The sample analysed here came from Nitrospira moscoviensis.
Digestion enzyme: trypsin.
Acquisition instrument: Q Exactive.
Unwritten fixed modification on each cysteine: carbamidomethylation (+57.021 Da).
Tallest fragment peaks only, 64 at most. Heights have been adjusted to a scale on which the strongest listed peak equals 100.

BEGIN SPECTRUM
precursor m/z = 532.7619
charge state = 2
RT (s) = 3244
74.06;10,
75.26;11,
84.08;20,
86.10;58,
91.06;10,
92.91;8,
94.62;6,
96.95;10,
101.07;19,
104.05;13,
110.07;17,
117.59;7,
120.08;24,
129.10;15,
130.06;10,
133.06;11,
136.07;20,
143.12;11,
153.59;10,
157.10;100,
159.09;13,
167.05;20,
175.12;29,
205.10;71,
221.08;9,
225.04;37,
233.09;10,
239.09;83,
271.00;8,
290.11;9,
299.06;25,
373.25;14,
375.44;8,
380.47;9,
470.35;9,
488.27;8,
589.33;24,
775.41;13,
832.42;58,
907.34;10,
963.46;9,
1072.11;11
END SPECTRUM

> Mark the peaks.
y1 +R: 175.12
y3 +VV: 373.25
y4 +D: 488.27
y5 +T: 589.33
y6 +W: 775.41
y7 +G: 832.42
y8 +M: 963.46
b2 +TM: 233.09
b3 +G: 290.11
a1: 74.06
a2: 205.10
imm(M): 104.05
imm(W): 159.09

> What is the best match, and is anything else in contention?
  TMGWTDVVR (very high)

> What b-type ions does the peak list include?
b2 and b3.

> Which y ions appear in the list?
y1, y3, y4, y5, y6, y7 and y8.

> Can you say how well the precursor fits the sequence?
The expected m/z is 532.7633, making the error -2.6 ppm.

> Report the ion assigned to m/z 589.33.
Assignment for m/z 589.33: y5, i.e. the last 5 residues (TDVVR), charge 1+.